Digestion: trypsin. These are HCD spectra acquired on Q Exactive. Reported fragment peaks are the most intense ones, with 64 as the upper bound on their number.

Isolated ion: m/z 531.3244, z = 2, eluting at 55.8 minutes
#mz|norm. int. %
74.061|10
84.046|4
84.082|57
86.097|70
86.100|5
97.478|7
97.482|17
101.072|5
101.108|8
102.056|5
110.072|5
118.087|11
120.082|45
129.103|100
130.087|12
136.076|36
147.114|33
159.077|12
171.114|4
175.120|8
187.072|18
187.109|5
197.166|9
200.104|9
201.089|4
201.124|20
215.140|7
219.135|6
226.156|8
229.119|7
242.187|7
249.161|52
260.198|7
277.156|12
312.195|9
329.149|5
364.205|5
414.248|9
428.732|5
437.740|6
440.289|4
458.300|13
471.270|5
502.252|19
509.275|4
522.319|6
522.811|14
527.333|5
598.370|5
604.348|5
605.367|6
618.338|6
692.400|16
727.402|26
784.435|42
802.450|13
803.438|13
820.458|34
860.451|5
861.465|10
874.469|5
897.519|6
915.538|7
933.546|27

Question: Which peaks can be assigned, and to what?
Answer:
| m/z | ion |
|---|---|
| 147.114 | y1 +K |
| 260.198 | y2 +L |
| 458.300 | y4 +PT |
| 605.367 | y5 +F |
| 692.400 | y6 +S |
| 820.458 | y7 +Q |
| 933.546 | y8 +I |
| 242.187 | b2 +KI |
| 604.348 | b5 +QSF |
| 802.450 | b7 +PT |
| 915.538 | b8 +L |
| 129.103 | y1-H2O |
| 130.087 | y1-NH3 |
| 440.289 | y4-H2O |
| 803.438 | y7-NH3 |
| 784.435 | b7-H2O |
| 897.519 | b8-H2O |
| 101.108 | a1 |
| 522.319 | prec-H2O²⁺ |
| 522.811 | prec-NH3²⁺ |
| 215.140 | int(TL) |
| 312.195 | int(PTL) |
| 74.061 | immonium T |
| 84.046 | immonium Q-NH3 |
| 84.082 | immonium K-NH3 |
| 86.097 | immonium L/I |
| 101.072 | immonium Q |
| 120.082 | immonium F |

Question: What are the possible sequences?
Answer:
1. KIQSFPTLK - confident, 99%

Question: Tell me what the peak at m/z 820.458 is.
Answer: At m/z 820.458: y7, corresponding to the last 7 residues (QSFPTLK), charge 1+.

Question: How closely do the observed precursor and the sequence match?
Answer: The calculated m/z comes out at 531.3213, for an error of +5.8 ppm.

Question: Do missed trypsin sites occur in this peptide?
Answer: 1; cleavage was missed after K1.

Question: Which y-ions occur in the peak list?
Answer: y1, y2, y4, y5, y6, y7 and y8.